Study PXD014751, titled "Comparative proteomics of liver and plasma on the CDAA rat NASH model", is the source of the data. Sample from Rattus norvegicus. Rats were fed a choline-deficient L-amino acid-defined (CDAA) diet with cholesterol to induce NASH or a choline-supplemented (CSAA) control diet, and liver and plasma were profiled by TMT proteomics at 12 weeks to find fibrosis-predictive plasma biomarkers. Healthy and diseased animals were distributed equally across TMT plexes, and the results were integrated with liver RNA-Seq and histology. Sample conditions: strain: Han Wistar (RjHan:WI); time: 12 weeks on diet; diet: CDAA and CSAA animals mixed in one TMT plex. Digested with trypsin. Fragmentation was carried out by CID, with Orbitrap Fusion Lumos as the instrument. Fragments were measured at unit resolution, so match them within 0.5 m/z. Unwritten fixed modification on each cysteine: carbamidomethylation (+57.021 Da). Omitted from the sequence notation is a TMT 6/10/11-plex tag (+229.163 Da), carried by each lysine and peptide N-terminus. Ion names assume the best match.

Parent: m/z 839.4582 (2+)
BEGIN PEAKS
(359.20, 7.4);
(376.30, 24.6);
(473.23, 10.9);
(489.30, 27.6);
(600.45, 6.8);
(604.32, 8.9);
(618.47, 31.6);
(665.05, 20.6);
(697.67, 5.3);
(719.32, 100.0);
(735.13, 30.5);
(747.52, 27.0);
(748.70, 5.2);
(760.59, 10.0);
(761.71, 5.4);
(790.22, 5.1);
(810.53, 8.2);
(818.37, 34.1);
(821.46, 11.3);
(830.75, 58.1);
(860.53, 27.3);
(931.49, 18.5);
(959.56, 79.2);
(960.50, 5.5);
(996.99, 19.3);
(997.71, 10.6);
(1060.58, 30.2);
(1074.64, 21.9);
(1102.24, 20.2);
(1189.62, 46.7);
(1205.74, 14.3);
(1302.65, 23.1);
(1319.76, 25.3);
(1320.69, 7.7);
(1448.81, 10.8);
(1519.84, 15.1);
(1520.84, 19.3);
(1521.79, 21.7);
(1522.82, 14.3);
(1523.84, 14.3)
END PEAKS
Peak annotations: y1+ +K = 376.30 | y2+ +L = 489.30 | y3+ +E = 618.47 | y4+ +E = 747.52 | y5+ +L = 860.53 | y6+ +V = 959.56 | y7+ +D = 1074.64 | y8+ +M = 1205.74 | y9+ +N = 1319.76 | b1+ +E = 359.20 | b2+ +N = 473.23 | b3+ +M = 604.32 | b4+ +D = 719.32 | b5+ +V = 818.37 | b6+ +L = 931.49 | b7+ +E = 1060.58 | b8+ +E = 1189.62 | b9+ +L = 1302.65 | y3-H2O+ = 600.45 | prec-H2O++ = 830.75 | y4+ 13C = 748.70 | y6+ 13C = 960.50 | y9+ 13C = 1320.69
First choice: ENMDVLEELK - 0.99
PTMs: only the fixed ones; Theoretical neutral mass: 1676.9061 Da; Bond coverage: 9 of 9; Source protein: 4-hydroxyphenylpyruvate dioxygenase (Hpd, P32755); Protein positions: 312-321; Organism: Rattus norvegicus